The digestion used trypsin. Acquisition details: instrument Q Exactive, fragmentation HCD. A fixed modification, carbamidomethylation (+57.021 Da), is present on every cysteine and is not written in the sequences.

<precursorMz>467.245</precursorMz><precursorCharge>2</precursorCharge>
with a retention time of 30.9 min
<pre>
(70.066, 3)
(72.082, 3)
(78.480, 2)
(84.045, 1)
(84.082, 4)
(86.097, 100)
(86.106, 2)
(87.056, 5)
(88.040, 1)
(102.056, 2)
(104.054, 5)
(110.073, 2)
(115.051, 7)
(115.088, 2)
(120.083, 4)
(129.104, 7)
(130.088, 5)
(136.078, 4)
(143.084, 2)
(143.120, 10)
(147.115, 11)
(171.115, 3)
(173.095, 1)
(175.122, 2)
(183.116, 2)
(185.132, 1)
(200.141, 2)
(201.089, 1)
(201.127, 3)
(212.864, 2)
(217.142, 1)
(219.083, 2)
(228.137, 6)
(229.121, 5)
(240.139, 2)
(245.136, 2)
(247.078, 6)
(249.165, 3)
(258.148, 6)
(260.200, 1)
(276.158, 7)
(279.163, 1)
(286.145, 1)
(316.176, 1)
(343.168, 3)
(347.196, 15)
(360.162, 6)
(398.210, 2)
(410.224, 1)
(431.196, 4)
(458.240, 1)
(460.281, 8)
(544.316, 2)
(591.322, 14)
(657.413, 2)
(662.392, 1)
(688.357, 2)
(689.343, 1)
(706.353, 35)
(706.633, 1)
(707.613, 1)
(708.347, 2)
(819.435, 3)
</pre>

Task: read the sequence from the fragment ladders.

Precursor at m/z 467.245 and 2+, hence neutral mass 932.475 Da.

y series, read from the C-terminus, starting from water plus a proton (19.018):
y1 147.115: +128.097 = K
y2 276.158: +129.043 = E
y3 347.196: +71.038 = A
y4 460.281: +113.085 = L/I
y5 591.322: +131.041 = M
y6 706.353: +115.031 = D
y7 819.435: +113.082 = L/I
Remainder from the last y ion to MH+: 114.05 = a mass that would fit N, or G + G

b series read N-terminus first; origin at a proton (1.007):
b? 115.051: +114.044 = a mass that would fit N, or G + G
b? 228.137: +113.086 = L/I
b? 343.168: +115.031 = D

That gives [gap 114.044]LDMLAEK; these steps do not settle the rest. Leu and Ile weigh the same, so both are written L.

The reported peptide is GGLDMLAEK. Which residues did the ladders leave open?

114.044: GG, 114.043 by calculation
Total: 932.464 Da calculated, 932.475 Da from the precursor.

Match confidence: 99%
Ions assigned:
mz,ion
84.045,E-H2O immonium
84.082,K-NH3 immonium
86.097,L/I immonium
87.056,a2+
88.040,D immonium
102.056,E immonium
104.054,M immonium
115.051,b2+
129.104,y1-H2O+
130.088,y1-NH3+
143.120,internal GL-CO
147.115,y1+
171.115,internal GL
173.095,internal AE-CO
185.132,internal LA
200.141,a3+
201.089,internal AE
201.127,internal LD-CO
219.083,internal DM-CO
228.137,b3+
229.121,internal LD
245.136,internal ML
247.078,internal DM
258.148,y2-H2O+
276.158,y2+
286.145,internal GLD
343.168,b4+
347.196,y3+
360.162,internal LDM
410.224,y7++
458.240,precursor-H2O++
460.281,y4+
591.322,y5+
706.353,y6+
819.435,y7+